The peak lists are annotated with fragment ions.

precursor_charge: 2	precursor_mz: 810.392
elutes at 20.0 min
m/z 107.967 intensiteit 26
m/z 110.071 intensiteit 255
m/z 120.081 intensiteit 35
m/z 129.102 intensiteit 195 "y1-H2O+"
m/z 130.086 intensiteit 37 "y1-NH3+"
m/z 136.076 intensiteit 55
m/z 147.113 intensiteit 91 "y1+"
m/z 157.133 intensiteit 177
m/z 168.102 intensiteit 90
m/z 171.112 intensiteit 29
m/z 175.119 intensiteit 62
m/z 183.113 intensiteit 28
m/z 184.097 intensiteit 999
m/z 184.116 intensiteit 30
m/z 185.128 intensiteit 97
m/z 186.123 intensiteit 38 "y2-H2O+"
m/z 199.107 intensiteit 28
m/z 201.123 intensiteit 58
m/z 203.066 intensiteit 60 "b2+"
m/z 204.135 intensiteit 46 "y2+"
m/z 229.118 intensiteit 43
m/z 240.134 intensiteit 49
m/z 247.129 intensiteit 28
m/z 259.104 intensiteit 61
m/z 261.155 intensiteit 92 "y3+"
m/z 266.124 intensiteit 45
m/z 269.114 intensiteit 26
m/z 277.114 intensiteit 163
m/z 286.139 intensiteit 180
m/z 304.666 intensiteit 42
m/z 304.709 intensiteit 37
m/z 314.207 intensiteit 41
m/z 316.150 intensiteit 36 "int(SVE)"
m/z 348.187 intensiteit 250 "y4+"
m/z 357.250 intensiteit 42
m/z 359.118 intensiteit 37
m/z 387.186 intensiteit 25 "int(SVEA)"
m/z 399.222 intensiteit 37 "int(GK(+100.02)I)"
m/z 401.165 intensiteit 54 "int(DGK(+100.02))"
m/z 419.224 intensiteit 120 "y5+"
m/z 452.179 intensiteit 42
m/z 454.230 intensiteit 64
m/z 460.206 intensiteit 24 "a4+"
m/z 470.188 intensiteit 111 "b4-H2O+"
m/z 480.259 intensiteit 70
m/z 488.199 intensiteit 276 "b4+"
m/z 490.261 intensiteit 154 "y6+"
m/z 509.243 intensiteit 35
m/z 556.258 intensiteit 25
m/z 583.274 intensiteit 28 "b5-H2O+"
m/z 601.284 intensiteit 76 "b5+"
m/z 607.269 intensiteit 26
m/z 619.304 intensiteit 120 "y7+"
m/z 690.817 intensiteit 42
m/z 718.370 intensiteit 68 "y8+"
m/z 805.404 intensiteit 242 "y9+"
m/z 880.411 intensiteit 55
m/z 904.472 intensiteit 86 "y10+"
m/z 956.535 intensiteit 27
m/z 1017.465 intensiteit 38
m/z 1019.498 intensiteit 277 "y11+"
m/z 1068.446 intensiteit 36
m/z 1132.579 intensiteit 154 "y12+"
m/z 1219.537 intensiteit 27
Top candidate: SDGK(+100.02)IDVSVEAASGGK
Conf.: 99%
Source protein: Dihydrolipoyl dehydrogenase, mitochondrial (Dld, O08749) | Location: 285-300 | Protein's organism: Mus musculus | Neutral mass: 1618.769 Da

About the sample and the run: organism=Mus musculus. The study asks how lysine succinylation of brain proteins changes after intracerebral hemorrhage in mice. Hemorrhage was induced by collagenase injection into the left striatum, with saline-injected sham controls. Brain tissue was taken 3 days later for label-free quantitative succinylproteomics, with three biological replicates per group. Conditions of this sample: strain: C57BL/6; material: brain tissue; treatment: sham (saline injection); time: 3 days after surgery; extract: succinyllysine-enriched peptides. Enzymatic digestion was performed using trypsin. Instrument: Q Exactive HF; fragmentation: HCD.